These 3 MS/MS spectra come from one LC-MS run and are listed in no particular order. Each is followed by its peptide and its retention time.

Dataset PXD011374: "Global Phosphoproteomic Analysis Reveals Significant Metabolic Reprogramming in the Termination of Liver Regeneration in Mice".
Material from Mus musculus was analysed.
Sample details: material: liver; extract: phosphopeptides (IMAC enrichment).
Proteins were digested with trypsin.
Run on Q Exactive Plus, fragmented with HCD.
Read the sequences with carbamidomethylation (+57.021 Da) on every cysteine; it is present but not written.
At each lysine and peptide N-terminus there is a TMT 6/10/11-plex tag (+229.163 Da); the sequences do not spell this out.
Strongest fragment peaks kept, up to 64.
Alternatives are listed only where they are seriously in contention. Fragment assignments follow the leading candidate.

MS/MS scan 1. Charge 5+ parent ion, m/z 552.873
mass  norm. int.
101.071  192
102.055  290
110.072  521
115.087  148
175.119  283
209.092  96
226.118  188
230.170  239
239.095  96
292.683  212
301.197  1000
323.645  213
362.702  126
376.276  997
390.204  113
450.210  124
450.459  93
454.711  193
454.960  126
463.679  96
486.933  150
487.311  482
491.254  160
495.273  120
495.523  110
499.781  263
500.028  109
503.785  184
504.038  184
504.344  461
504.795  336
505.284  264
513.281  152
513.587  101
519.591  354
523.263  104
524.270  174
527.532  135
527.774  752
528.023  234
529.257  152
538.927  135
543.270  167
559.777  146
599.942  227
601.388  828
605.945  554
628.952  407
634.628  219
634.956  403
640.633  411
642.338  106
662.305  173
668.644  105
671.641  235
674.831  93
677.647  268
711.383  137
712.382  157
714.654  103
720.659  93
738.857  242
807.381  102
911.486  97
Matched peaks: 101.071 [imm(Q)] | 102.055 [imm(E)] | 110.072 [imm(H)] | 226.118 [PQ internal] | 230.170 [whole tag] | 292.683 [y3-NH3^2+] | 301.197 [y3^2+] | 362.702 [b4^2+] | 376.276 [y1] | 487.311 [y2-NH3] | 491.254 [b6^2+] | 559.777 [b7^2+] | 601.388 [y3] | 605.945 [b13^3+] | 634.956 [b14^3+] | 677.647 [b15^3+] | 720.659 [b16^3+] | 738.857 [b10^2+] | 807.381 [b11^2+]
Possible identities:
1. QQHTQEHTQEHSDSQEPQK | near certain, 99%
RT: 17.7 min

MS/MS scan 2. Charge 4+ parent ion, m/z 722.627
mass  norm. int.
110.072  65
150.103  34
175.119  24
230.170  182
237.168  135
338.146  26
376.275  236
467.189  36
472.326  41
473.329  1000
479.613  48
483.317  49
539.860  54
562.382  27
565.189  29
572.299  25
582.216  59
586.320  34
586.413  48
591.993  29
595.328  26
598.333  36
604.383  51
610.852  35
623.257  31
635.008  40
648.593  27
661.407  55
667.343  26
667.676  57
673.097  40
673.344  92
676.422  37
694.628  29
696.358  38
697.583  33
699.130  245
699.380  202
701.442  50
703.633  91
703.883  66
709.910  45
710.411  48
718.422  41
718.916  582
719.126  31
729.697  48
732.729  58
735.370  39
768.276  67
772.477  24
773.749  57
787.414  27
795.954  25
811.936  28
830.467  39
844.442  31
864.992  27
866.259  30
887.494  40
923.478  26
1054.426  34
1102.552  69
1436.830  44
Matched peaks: 110.072 [imm(H)] | 230.170 [whole tag] | 237.168 [y2^2+] | 376.275 [y1] | 473.329 [y2] | 479.613 [b8^3+] | 483.317 [b4^2+] | 539.860 [b5^2+] | 586.413 [y3] | 604.383 [b6^2+] | 661.407 [b7^2+] | 701.442 [y4] | 709.910 [b8-H2O^2+] | 710.411 [b8-H2O^2+ isotope] | 718.916 [b8^2+] | 772.477 [y5] | 795.954 [b10^2+] | 830.467 [b11-H3PO4^2+] | 1102.552 [b16-H3PO4^2+] | 1436.830 [b8]
Possible identities:
1. IKQHLENDPGS[Phospho]NEDADIPK | near certain, 99%
RT: 40.9 min

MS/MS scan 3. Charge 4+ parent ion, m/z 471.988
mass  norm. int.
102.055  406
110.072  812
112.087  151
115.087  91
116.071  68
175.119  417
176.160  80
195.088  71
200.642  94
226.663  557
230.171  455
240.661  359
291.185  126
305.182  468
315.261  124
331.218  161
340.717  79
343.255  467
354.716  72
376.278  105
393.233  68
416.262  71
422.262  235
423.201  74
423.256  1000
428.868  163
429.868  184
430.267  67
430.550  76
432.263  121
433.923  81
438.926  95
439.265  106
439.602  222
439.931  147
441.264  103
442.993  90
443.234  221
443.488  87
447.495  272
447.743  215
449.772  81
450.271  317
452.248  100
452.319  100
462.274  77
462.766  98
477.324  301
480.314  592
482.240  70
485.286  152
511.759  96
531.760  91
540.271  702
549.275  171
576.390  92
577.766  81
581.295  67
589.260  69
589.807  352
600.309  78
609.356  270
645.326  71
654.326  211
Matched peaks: 102.055 [imm(E)] | 110.072 [imm(H)] | 112.087 [imm(R-NH3)] | 175.119 [y1] | 195.088 [GH internal] | 230.171 [whole tag] | 240.661 [b2^2+] | 305.182 [b3^2+] | 315.261 [a1] | 343.255 [b1] | 354.716 [b4^2+] | 416.262 [y3] | 423.201 [HEVG internal] | 443.234 [y7-H3PO4^2+] | 447.495 [parent-H3PO4^4+] | 447.743 [parent-H3PO4^4+ isotope] | 452.319 [a2] | 480.314 [b2] | 485.286 [y4-H3PO4] | 511.759 [y8-H3PO4^2+] | 540.271 [y9-H3PO4^2+] | 589.260 [y9^2+] | 589.807 [y10-H3PO4^2+] | 600.309 [y5-H3PO4] | 609.356 [b3] | 654.326 [y11-H3PO4^2+]
Possible identities:
1. LHEVGHERDS[Phospho]LQR | near certain, 99%
RT: 26.0 min